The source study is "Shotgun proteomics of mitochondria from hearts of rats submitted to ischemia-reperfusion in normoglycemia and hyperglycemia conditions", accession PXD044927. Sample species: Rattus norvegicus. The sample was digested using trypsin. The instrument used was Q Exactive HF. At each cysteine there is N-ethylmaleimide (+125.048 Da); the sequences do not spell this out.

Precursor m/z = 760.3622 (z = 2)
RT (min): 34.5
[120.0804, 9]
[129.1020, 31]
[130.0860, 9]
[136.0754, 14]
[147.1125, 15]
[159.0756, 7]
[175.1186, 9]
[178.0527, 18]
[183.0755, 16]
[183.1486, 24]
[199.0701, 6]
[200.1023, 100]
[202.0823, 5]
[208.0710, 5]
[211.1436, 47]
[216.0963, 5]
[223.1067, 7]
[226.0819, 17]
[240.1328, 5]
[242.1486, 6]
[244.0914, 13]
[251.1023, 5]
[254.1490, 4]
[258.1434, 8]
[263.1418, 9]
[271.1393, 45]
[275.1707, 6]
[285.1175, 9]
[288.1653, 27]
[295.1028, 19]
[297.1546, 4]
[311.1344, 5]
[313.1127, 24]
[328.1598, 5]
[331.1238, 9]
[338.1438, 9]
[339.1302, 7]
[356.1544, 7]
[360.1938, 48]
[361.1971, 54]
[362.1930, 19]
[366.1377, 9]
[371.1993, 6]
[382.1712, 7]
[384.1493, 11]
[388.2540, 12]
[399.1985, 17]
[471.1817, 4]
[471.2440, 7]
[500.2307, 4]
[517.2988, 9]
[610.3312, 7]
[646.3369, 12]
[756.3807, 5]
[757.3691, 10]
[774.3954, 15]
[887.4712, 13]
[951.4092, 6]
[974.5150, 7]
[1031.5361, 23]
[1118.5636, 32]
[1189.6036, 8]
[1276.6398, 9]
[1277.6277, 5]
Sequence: ENSASGSIQEELQK
Reliability: 99%
Runners-up: none
Mods: none; Elemental formula: C61H102N18O27; Monoisotopic mass: 1518.7162 Da; Error: -4.2 ppm; Order not shown by the fragments: E1-N2
Identified fragments:
y(1)-H2O: 129.1020
y(1)-NH3: 130.0860
y(1): 147.1125
a(2): 216.0963
b(2)-H2O: 226.0819
b(2): 244.0914
y(2)-NH3: 258.1434
y(2): 275.1707
b(3)-H2O: 313.1127
b(3): 331.1238
b(4)-H2O: 384.1493
y(3): 388.2540
b(5)-H2O: 471.1817
IQEE internal: 500.2307
y(4): 517.2988
y(5): 646.3369
y(6)-H2O: 756.3807
y(6)-NH3: 757.3691
y(6): 774.3954
y(7): 887.4712
y(8): 974.5150
y(9): 1031.5361
y(10): 1118.5636
y(11): 1189.6036
y(12): 1276.6398